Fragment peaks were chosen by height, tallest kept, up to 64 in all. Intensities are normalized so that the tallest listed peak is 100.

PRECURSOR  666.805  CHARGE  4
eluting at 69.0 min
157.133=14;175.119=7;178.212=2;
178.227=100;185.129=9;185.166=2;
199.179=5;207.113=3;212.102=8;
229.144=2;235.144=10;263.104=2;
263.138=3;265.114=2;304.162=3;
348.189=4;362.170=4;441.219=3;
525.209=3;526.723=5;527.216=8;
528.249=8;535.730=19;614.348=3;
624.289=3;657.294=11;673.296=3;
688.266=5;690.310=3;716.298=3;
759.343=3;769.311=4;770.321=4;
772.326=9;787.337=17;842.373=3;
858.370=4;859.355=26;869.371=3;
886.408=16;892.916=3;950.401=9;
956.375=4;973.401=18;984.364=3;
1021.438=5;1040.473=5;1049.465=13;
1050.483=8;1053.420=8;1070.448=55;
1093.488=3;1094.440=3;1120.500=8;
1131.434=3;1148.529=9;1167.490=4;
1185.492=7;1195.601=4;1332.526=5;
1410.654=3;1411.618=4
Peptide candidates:
  LAYVNGSHEYVVFDPNSDESHER (prob. 0.99)
PTMs: none
Explained intensity: 48%
Cleavages seen: 14 of 22
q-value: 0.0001
Measured neutral mass: 2663.191 Da
Fragment annotation:
ion	m/z
a2	157.133
y1	175.119
b2	185.129
internal-PN	212.102
internal-YV-CO	235.144
internal-FD	263.104
internal-YV	263.138
y2	304.162
b3	348.189
internal-VFD	362.170
y3	441.219
y9-H2O(2+)	526.723
y9-NH3(2+)	527.216
y4	528.249
y9(2+)	535.730
y5	657.294
y12(2+)	716.298
y6	772.326
y7	859.355
y8-NH3	956.375
y8	973.401
y9-NH3	1053.420
y9	1070.448
y10	1185.492
y11	1332.526

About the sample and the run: The sample analysed here came from Arabidopsis thaliana. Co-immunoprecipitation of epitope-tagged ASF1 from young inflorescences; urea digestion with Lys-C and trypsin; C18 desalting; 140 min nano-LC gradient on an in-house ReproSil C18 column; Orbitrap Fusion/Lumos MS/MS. Experimental condition: strain: Col-0; method: IP-MS, 140 min gradient, Orbitrap. Protease for the digest: trypsin. The fragments were produced by HCD.